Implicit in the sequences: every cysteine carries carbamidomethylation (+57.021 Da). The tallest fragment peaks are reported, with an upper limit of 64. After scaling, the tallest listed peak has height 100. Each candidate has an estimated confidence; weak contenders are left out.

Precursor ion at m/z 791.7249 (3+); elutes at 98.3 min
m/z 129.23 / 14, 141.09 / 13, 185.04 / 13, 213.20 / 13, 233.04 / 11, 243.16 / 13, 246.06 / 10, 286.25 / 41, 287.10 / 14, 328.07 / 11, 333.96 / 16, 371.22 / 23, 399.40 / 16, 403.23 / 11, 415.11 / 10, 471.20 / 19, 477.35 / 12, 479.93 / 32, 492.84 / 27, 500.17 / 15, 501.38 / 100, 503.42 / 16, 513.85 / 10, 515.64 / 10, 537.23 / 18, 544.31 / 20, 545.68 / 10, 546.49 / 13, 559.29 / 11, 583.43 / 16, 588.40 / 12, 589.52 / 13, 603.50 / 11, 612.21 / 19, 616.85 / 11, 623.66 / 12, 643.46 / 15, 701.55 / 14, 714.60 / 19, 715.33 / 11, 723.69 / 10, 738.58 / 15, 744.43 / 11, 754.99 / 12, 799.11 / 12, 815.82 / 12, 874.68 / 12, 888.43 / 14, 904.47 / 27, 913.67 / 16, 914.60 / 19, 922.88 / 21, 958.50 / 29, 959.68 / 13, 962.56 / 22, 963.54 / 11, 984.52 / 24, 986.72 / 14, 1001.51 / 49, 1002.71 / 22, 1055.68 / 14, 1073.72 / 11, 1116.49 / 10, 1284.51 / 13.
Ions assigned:
y4	503.42
y7	904.47
y8	1001.51
y8 2+	501.38
y16 2+	914.60
b3	286.25
b4	399.40
b5	546.49
y8-NH3	984.52
y8 isotope	1002.71
Ranking:
  ADVIFLDLEDAVAPDDK[Carbamyl]EQAR (0.40)

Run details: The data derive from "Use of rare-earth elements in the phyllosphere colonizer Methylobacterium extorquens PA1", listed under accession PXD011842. Material from Methylorubrum extorquens PA1 was analysed. The sample: strain: PA1; material: bacterial cells. The sample was digested using trypsin. Acquired on Orbitrap Fusion with HCD. The fragment scans are low resolution (about ±0.5 m/z).